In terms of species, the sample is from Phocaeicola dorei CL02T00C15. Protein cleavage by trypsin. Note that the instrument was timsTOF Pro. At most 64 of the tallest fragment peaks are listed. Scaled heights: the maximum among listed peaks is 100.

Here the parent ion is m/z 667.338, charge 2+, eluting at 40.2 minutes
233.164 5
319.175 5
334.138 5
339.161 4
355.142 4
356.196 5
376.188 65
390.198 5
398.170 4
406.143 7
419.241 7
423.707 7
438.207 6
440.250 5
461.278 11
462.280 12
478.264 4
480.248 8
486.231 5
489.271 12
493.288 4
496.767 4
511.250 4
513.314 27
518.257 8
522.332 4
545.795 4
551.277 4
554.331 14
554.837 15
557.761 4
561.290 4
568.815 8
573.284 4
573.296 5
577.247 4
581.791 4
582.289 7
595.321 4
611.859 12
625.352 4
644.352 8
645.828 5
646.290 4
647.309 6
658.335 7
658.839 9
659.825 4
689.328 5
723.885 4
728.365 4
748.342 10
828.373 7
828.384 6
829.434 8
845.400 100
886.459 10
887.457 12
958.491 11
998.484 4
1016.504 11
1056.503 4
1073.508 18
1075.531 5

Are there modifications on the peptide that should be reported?
None.

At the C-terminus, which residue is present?
Lysine (K).

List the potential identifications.
FLDLPTEQQDK
Confidence: secure
Alternative assignments: none close

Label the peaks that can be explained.
233.164 a2+; 376.188 b3+; 390.198 y3+; 461.278 a4+; 489.271 b4+; 518.257 y4+; 658.335 parent-H2O++; 658.839 parent-H2O++ iso1; 748.342 y6+; 828.373 y7-NH3+; 845.400 y7+; 958.491 y8+; 1073.508 y9+
Likely co-fragmented peptide: IGFEGGQMPLQR/2 at m/z 666.84, with 513.314 y4+; 644.352 y5+; 689.328 b7+; 829.434 y7+; 886.459 y8+